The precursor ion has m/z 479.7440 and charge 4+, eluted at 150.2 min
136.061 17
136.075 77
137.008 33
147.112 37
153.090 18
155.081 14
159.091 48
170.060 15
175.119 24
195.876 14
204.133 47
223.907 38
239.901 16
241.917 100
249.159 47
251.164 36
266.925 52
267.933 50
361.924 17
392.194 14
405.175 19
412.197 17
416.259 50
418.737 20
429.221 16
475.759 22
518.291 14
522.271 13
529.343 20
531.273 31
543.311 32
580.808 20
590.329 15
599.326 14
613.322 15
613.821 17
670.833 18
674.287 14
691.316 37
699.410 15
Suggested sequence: KWNFDFQNHRPLEGK (prob. 0.99)
Mods: none
Formula: C88H126N26O23
Monoisotopic mass: 1914.9489 Da
Mass error: -1.1 ppm
Backbone bonds with an ion: 9 of 14
From protein: Cyclin-dependent kinase inhibitor 1B (CDKN1B, A0A1D5RC88)
Position in protein: 59-73
Neutral mass: 1914.947 Da
Residues the ladder does not order: K1-N3, F6-Q7, P11-E13
Matched peaks: immonium W at 159.091, y2 at 204.133, y1 at 147.112, b5 at 691.316, y5 at 543.311, y9-17^2 at 531.273, y8^2 at 475.759, y7^2 at 418.737, y11^2 at 670.833, y10^2 13C at 613.821, b3-17 at 412.197, b3 at 429.221, y6 at 699.410, y10^2 at 613.322, b5-17 at 674.287

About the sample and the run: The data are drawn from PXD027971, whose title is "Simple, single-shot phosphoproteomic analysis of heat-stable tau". Species listed for the study: Macaca mulatta and Rattus norvegicus. Sample details: material: dorsolateral prefrontal cortex; time: 25.3 years of age; age group: aged; extract: heat-stable fraction, total lysate (unenriched). The sample was digested using trypsin. The instrument in this experiment was Q Exactive.